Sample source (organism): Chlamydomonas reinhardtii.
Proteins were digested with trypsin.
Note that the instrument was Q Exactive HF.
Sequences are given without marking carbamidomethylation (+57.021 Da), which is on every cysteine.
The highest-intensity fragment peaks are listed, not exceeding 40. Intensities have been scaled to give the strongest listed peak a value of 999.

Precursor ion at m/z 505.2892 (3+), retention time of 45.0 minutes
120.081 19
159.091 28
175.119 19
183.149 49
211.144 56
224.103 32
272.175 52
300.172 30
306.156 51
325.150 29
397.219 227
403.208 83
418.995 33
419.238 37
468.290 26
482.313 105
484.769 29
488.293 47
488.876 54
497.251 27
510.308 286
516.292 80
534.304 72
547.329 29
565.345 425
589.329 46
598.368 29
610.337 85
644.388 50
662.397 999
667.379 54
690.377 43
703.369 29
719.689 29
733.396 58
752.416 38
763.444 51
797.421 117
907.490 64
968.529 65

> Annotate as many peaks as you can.
- 662.40: y6
- 565.35: y5
- 510.31: b4
- 397.22: b3
- 482.31: a4
- 403.21: int(PPAH)
- 516.29: int(PPAHL)
- 907.49: y9
- 733.40: b7-H2O
- 211.14: b2
- 272.18: int(LW-CO)
- 763.44: y7
- 306.16: int(PAH)
- 183.15: a2
- 419.24: int(PAHL)
- 300.17: int(LW)
- 159.09: imm(W)
- 468.29: y4

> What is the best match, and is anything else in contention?
PLWLPGSTPPAHLK (prob. 0.99)

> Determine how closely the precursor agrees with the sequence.
From the calculated m/z, 505.2890, an error of +0.3 ppm follows.

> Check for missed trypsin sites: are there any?
Count: 0.